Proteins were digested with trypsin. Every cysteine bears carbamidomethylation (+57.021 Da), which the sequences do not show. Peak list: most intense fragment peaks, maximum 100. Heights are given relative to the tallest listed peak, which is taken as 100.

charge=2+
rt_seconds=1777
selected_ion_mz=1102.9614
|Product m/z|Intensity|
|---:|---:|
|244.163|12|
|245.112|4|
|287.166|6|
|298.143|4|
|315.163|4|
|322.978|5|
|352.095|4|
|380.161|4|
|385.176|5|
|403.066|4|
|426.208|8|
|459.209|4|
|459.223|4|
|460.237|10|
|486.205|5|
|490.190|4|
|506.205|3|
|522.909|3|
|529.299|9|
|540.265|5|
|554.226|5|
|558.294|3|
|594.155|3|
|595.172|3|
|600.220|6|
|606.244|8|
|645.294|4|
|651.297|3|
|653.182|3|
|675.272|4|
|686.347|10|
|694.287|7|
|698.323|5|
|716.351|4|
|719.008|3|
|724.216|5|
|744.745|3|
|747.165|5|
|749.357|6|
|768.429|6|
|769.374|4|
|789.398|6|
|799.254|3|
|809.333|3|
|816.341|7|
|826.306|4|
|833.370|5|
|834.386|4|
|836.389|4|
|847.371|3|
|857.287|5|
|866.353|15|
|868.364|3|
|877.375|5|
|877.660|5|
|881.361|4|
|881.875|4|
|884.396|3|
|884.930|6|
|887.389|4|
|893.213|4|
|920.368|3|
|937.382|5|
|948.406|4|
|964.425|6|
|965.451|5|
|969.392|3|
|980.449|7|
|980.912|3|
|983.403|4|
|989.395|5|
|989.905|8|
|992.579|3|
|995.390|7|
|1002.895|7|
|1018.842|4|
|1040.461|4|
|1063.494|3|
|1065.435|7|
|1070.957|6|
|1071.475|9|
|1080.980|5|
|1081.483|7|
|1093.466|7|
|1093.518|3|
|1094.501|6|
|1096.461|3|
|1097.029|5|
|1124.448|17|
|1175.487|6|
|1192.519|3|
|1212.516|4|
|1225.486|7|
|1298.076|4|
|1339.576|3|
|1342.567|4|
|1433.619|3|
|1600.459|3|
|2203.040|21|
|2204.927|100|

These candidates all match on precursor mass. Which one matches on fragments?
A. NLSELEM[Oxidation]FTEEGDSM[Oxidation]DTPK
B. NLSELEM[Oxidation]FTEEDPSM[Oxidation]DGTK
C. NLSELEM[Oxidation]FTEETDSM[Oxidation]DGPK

It is A, NLSELEM[Oxidation]FTEEGDSM[Oxidation]DTPK. b and y ions matched to peaks: 15 for A, 12 for B and 13 for C.

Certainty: secure
Peak annotations: precursor 2204.927 | y10 1124.448 | y8 866.353 | y2 244.163 | b6 686.347 | y4 460.237 | y17^2+ isotope 989.905 | b7-NH3 816.341 | b9 1081.483 | y9 995.390 | y11 1225.486 | b8 980.449 | precursor-CH4SO^2+ 1070.957 | a3 287.166 | b7 833.370 | y16-NH3^2+ 937.382 | y17^2+ 989.395 | b5-NH3 540.265 | b7-CH4SO 769.374 | b3 315.163 | internal SELE 459.209 | b3-NH3 298.143 | y15^2+ 881.361 | b9-H2O 1063.494 | y7 809.333 | b10-H2O 1192.519 | b11 1339.576